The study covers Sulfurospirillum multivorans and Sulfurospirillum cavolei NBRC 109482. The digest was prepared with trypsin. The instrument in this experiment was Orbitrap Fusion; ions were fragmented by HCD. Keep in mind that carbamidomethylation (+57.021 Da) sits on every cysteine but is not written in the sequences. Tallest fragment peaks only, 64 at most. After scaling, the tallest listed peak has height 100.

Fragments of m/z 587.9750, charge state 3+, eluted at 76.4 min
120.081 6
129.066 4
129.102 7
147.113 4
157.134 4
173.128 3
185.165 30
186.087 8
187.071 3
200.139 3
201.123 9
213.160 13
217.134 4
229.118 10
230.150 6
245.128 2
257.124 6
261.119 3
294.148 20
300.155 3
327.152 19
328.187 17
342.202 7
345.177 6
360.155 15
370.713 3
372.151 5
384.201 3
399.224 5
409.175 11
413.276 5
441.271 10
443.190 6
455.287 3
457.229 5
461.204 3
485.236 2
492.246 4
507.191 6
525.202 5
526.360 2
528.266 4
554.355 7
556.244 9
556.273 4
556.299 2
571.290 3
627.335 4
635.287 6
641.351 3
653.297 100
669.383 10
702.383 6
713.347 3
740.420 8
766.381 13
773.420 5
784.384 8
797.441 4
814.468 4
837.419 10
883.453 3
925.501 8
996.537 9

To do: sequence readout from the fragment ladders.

For the precursor at m/z 587.9750 in charge state 3+, the neutral mass is 1760.903 Da.

The y series goes from the C-terminus, and its starting value is water plus a proton (19.018):
y1 147.113: +128.095 = K
y2 294.148: +147.035 = M(+15.99)
y3 409.175: +115.027 = D
y4 556.244: +147.069 = F
y5 653.297: +97.053 = P
y6 766.381: +113.084 = L/I
y7 837.419: +71.038 = A
What remains between the final y ion and the whole peptide (MH+)? 924.49 = an open gap

Reading the b ions from the N-terminus, with a proton (1.007) as the start:
b2 213.160: +212.153 = a mass that would fit L/I + V
b3 328.187: +115.027 = D
b4 441.271: +113.084 = L/I
b5 554.355: +113.084 = L/I
b6 669.383: +115.028 = D
b7 740.420: +71.037 = A
b8 797.441: +57.021 = G
b9 925.501: +128.060 = Q
b10 996.537: +71.036 = A

That gives [gap 212.153]DLLDAGQALPFDM(ox)K; these steps do not settle the rest. Mass does not tell L from I, so L stands for either.

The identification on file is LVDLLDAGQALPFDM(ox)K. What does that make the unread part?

- LV: calculated 212.152, observed 212.153
Calculated mass 1760.902 Da; observed 1760.903 Da.

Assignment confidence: high
Fragment matches: y1 +K at 147.11, y2 +M(ox) at 294.15, y3 +D at 409.18, y4 +F at 556.24, y5 +P at 653.30, y5²⁺ at 327.15, y6 +L at 766.38, y7 +A at 837.42, b2 +LV at 213.16, b3 +D at 328.19, b4 +L at 441.27, b5 +L at 554.36, b6 +D at 669.38, b7 +A at 740.42, b8 +G at 797.44, b9 +Q at 925.50, b10 +A at 996.54, y1-H2O at 129.10, y2-CH4SO at 230.15, y3-CH4SO at 345.18, y4-CH4SO at 492.25, y5-H2O at 635.29, y6-CH4SO at 702.38, y7-CH4SO at 773.42, a2 at 185.17, a4 at 413.28, a5 at 526.36, internal AG at 129.07, internal GQ at 186.09, internal DA at 187.07, internal DL-CO at 201.12, internal PF-CO at 217.13, internal DL at 229.12, internal PF at 245.13, internal AGQ at 257.12, internal LDA at 300.16, internal DLL at 342.20, internal PFD at 360.16, internal DAGQ at 372.15, internal DLLD at 457.23, internal PFDM(ox) at 507.19, imm. F at 120.08